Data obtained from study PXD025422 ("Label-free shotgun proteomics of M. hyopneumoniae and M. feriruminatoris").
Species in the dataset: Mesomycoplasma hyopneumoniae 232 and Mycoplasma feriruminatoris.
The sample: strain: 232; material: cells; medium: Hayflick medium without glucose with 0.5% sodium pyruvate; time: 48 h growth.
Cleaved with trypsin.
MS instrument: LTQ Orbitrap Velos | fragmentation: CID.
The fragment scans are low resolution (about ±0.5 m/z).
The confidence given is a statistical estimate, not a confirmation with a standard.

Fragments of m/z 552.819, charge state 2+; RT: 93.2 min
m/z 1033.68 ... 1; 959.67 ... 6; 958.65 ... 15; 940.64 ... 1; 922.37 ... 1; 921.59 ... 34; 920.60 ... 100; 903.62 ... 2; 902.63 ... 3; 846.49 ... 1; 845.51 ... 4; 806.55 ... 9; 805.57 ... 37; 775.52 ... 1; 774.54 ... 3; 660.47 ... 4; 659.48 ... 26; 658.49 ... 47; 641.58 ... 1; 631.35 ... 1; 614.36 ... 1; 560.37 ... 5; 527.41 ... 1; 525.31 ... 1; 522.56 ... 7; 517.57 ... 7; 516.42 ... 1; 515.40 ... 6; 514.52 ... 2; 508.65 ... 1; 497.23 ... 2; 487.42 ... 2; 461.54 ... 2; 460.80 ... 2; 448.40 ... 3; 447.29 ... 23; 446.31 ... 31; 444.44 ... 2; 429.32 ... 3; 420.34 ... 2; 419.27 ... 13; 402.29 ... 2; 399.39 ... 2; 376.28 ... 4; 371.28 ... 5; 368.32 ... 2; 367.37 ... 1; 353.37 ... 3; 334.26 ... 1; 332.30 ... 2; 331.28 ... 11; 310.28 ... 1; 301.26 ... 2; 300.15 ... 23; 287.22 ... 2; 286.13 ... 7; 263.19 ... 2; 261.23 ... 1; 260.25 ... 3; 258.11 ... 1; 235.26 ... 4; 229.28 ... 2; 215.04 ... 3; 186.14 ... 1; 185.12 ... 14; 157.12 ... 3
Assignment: ALDFLVDAIK
Match confidence: confident
Mods: none
Intensity explained: 83%
Backbone bonds with an ion: 9 of 9
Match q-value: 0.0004
Protein match: Enolase (eno, Q601S2)
Residues: 222-231
Protein's organism: Mesomycoplasma hyopneumoniae
Neutral mass: 1103.623 Da
Peptide ends: one end was not made by the enzyme
Order taken from the database: none
Peak identities: 157.12 [a2] | 185.12 [b2] | 260.25 [y2] | 300.15 [b3] | 331.28 [y3] | 419.27 [a4] | 446.31 [y4] | 447.29 [b4] | 448.40 [b4 isotope] | 460.80 [y8^2+] | 517.57 [y9^2+] | 560.37 [b5] | 658.49 [y6] | 659.48 [b6] | 660.47 [b6 isotope] | 774.54 [b7] | 775.52 [b7 isotope] | 805.57 [y7] | 806.55 [y7 isotope] | 845.51 [b8] | 846.49 [b8 isotope] | 902.63 [y8-H2O] | 920.60 [y8] | 921.59 [y8 isotope] | 958.65 [b9] | 959.67 [b9 isotope]